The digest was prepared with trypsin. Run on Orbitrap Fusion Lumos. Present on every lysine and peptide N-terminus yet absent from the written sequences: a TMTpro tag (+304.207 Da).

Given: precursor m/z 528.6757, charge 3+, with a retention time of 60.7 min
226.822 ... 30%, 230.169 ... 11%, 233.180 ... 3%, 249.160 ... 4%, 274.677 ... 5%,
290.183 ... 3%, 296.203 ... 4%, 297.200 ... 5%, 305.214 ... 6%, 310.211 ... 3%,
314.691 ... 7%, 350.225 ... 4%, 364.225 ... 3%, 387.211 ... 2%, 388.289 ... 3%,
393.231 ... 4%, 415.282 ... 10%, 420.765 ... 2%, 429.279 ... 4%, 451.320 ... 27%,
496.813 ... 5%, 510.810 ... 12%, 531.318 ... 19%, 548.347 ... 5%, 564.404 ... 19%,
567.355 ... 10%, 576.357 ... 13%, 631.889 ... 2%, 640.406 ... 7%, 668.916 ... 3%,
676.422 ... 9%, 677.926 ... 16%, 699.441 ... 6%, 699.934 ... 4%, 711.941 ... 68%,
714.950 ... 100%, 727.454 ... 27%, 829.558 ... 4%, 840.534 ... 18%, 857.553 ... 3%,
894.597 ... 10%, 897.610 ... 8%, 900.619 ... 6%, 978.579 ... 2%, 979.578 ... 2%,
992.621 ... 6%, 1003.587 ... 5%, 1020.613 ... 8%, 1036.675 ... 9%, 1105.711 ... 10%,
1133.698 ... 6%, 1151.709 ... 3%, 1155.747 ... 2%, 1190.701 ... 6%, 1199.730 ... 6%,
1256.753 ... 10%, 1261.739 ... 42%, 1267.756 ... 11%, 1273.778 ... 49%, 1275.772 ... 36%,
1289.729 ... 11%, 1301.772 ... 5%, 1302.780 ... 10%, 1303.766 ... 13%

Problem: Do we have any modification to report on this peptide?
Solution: The answer is no.

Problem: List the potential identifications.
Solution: SRPVLYLK
Match confidence: 95%
Also possible: -

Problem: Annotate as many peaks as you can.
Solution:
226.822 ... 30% unknown, 230.169 ... 11% unknown, 233.180 ... 3% unknown, 249.160 ... 4% unknown, 274.677 ... 5% b2^2+,
290.183 ... 3% unknown, 296.203 ... 4% unknown, 297.200 ... 5% unknown, 305.214 ... 6% whole tag, 310.211 ... 3% internal PVL,
314.691 ... 7% b3-NH3^2+, 350.225 ... 4% unknown, 364.225 ... 3% b4-NH3^2+, 387.211 ... 2% unknown, 388.289 ... 3% unknown,
393.231 ... 4% unknown, 415.282 ... 10% unknown, 420.765 ... 2% b5-NH3^2+, 429.279 ... 4% b5^2+, 451.320 ... 27% y1,
496.813 ... 5% unknown, 510.810 ... 12% b6^2+, 531.318 ... 19% b2-NH3, 548.347 ... 5% b2, 564.404 ... 19% y2,
567.355 ... 10% b7^2+, 576.357 ... 13% unknown, 631.889 ... 2% unknown, 640.406 ... 7% unknown, 668.916 ... 3% unknown,
676.422 ... 9% unknown, 677.926 ... 16% unknown, 699.441 ... 6% unknown, 699.934 ... 4% unknown, 711.941 ... 68% unknown,
714.950 ... 100% unknown, 727.454 ... 27% unknown, 829.558 ... 4% a5, 840.534 ... 18% b5-NH3, 857.553 ... 3% b5,
894.597 ... 10% unknown, 897.610 ... 8% unknown, 900.619 ... 6% unknown, 978.579 ... 2% unknown, 979.578 ... 2% unknown,
992.621 ... 6% a6, 1003.587 ... 5% b6-NH3, 1020.613 ... 8% b6, 1036.675 ... 9% y6, 1105.711 ... 10% a7,
1133.698 ... 6% b7, 1151.709 ... 3% unknown, 1155.747 ... 2% unknown, 1190.701 ... 6% unknown, 1199.730 ... 6% unknown,
1256.753 ... 10% unknown, 1261.739 ... 42% unknown, 1267.756 ... 11% unknown, 1273.778 ... 49% unknown, 1275.772 ... 36% unknown,
1289.729 ... 11% unknown, 1301.772 ... 5% unknown, 1302.780 ... 10% unknown, 1303.766 ... 13% unknown

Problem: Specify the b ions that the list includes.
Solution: b2, b5, b6 and b7.

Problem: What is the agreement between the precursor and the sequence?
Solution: Referenced to the computed m/z of 528.6758, the error is -0.2 ppm.

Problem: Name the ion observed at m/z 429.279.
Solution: m/z 429.279 corresponds to b5^2+, i.e. the first 5 residues (SRPVL), charge 2+.